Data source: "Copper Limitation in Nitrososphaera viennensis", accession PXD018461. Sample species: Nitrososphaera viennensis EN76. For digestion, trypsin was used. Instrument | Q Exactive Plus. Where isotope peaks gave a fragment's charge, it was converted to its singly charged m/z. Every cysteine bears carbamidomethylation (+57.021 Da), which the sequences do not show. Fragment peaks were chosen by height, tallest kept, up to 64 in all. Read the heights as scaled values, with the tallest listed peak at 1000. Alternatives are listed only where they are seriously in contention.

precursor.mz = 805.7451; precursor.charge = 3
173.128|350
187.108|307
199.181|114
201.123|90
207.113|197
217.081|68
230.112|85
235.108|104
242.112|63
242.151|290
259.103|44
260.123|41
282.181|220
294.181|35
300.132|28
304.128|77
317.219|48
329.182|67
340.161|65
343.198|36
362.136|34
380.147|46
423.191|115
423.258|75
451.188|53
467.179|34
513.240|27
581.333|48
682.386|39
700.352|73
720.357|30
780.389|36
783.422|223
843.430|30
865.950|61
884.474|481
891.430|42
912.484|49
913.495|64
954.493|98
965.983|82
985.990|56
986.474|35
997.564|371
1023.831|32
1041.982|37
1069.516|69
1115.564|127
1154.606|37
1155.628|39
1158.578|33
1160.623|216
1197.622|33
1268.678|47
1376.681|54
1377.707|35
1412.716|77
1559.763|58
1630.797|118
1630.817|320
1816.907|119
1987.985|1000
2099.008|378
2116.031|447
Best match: VSIQGNSVAFGSAKDRWGFNFK (very high)
Theoretical neutral mass: 2414.2131 Da
Error: +0.1 ppm
Bond coverage: 13 of 21
Peak labels:
173.128|350 (internal SI-CO)
187.108|307 (b2)
199.181|114 (n/a)
201.123|90 (internal SI)
207.113|197 (n/a)
217.081|68 (n/a)
230.112|85 (n/a)
235.108|104 (n/a)
242.112|63 (n/a)
242.151|290 (internal IQ)
259.103|44 (internal GNS)
260.123|41 (n/a)
282.181|220 (b3-H2O)
294.181|35 (y2)
300.132|28 (internal QGN)
304.128|77 (n/a)
317.219|48 (n/a)
329.182|67 (internal SIQ)
340.161|65 (n/a)
343.198|36 (n/a)
362.136|34 (n/a)
380.147|46 (n/a)
423.191|115 (n/a)
423.258|75 (n/a)
451.188|53 (n/a)
467.179|34 (n/a)
513.240|27 (n/a)
581.333|48 (n/a)
682.386|39 (n/a)
700.352|73 (n/a)
720.357|30 (n/a)
780.389|36 (y13^2+)
783.422|223 (n/a)
843.430|30 (n/a)
865.950|61 (n/a)
884.474|481 (n/a)
891.430|42 (n/a)
912.484|49 (n/a)
913.495|64 (n/a)
954.493|98 (y7)
965.983|82 (y17^2+)
985.990|56 (y18-NH3^2+)
986.474|35 (n/a)
997.564|371 (n/a)
1023.831|32 (n/a)
1041.982|37 (n/a)
1069.516|69 (y8)
1115.564|127 (n/a)
1154.606|37 (n/a)
1155.628|39 (n/a)
1158.578|33 (y21^2+)
1160.623|216 (n/a)
1197.622|33 (y9)
1268.678|47 (n/a)
1376.681|54 (n/a)
1377.707|35 (n/a)
1412.716|77 (y12)
1559.763|58 (y13)
1630.797|118 (n/a)
1630.817|320 (y14)
1816.907|119 (y16)
1987.985|1000 (y18)
2099.008|378 (y19-NH3)
2116.031|447 (y19)